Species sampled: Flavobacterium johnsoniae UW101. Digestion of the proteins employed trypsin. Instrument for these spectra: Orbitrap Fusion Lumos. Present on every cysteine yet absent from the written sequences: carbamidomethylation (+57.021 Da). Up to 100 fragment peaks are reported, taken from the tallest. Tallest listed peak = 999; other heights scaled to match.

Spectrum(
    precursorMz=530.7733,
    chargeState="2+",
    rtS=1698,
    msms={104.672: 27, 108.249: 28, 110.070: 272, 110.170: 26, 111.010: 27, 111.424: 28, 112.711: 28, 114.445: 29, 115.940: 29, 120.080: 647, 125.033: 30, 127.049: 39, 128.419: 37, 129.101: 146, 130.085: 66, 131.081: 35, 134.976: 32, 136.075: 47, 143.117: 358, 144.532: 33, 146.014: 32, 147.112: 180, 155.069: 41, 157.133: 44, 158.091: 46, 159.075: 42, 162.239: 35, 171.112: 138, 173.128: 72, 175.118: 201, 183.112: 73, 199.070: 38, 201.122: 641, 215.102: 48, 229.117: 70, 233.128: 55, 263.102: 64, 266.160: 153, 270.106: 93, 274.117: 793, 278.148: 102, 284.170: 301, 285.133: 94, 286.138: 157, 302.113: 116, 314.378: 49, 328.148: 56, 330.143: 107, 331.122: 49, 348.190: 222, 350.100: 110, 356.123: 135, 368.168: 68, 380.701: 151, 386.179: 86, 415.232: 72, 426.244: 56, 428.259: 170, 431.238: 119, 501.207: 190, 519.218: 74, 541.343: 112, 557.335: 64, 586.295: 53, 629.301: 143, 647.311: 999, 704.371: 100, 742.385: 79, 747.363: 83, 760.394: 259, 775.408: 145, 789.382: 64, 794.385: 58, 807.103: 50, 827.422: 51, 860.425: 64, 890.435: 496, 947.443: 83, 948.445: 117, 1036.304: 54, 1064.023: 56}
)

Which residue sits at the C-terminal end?
Arginine, i.e. R.

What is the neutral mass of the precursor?
Applying (m/z − 1.00728) × 2 yields 1059.532 Da.

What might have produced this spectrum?
AVDAM[Dioxidation]IPVGR
Est. probability: 90%
Lower-ranked matches: none close

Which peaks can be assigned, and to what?
y1 +R 175.118; y4 +PVG 428.259; y5 +I 541.343; y6 +M[Dioxidation] 704.371; y7 +A 775.408; y8 +D 890.435; b2 +AV 171.112; b3 +D 286.138; y1-NH3 158.091; a2 143.117

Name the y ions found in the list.
y1, y4, y5, y6, y7 and y8.